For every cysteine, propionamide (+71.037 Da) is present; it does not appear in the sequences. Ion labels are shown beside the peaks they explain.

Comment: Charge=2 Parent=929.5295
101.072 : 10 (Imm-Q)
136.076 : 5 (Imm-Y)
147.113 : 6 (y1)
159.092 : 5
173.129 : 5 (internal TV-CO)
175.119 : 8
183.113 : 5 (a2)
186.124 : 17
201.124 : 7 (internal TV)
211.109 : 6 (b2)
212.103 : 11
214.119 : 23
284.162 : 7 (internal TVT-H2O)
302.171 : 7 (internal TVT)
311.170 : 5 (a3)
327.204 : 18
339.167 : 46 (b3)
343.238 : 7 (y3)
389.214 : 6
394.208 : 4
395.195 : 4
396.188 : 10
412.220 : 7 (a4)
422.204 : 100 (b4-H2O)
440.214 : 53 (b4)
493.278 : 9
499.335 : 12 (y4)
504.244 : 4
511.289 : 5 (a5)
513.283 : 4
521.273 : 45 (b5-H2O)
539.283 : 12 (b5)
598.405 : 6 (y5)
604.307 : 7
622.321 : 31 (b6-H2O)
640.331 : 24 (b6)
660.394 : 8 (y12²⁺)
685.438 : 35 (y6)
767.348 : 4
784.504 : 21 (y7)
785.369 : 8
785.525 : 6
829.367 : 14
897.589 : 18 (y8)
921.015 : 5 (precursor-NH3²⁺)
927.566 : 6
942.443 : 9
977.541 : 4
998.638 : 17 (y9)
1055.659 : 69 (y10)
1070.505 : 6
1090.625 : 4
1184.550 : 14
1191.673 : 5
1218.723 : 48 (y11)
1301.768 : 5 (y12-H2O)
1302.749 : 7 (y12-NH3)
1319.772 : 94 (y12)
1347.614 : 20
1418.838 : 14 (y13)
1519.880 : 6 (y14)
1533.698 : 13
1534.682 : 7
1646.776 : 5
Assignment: (-17.03)-QVQTVTYGTLVSVRPVK, very high, 99%
Elemental formula: C84H140N22O25; Monoisotopic mass: 1857.0360 Da; Precursor error: +4.5 ppm; Explained intensity: 75%; Cleavages seen: 14 of 16; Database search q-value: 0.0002; Neutral mass: 1857.044 Da; Order taken from the database: Q1-V2, P15-V16

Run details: The peptides result from digestion with trypsin. The instrument used was Q Exactive.